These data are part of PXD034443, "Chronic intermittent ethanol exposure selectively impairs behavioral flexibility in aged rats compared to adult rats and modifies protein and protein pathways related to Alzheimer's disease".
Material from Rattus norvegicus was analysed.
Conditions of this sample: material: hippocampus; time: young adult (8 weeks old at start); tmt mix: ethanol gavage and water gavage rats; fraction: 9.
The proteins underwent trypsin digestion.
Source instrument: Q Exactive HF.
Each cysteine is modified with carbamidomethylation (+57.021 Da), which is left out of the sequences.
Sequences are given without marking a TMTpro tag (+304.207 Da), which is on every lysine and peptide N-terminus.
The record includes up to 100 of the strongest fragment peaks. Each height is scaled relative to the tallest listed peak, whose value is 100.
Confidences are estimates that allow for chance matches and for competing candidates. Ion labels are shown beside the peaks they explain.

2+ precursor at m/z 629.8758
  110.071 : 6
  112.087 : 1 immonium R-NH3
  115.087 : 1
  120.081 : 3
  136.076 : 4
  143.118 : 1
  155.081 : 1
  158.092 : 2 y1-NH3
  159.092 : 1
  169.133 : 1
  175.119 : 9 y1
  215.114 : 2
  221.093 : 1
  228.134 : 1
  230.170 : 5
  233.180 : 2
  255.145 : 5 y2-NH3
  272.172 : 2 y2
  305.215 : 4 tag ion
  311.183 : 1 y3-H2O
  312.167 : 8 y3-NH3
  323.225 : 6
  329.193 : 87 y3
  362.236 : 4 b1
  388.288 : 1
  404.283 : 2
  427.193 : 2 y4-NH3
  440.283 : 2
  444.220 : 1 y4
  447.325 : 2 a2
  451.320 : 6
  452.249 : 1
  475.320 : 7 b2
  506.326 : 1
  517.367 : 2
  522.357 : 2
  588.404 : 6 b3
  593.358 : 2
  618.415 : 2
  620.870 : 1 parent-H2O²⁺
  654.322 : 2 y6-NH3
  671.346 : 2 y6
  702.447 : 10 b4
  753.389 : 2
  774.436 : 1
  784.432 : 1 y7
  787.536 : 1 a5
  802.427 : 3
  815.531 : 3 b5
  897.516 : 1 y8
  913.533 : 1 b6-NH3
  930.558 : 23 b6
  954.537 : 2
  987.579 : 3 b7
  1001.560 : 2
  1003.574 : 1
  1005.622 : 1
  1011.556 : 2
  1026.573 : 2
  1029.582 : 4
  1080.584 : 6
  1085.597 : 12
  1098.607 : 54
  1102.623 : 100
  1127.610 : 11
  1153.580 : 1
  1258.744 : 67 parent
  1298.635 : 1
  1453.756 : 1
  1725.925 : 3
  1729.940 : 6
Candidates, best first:
* GLLNLDGPR | very high
PTMs: only the fixed ones; Precursor mass error: +0.4 ppm; Explained intensity: 49%; Cleavages seen: 8 of 8; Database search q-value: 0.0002; Precursor neutral mass: 1257.737 Da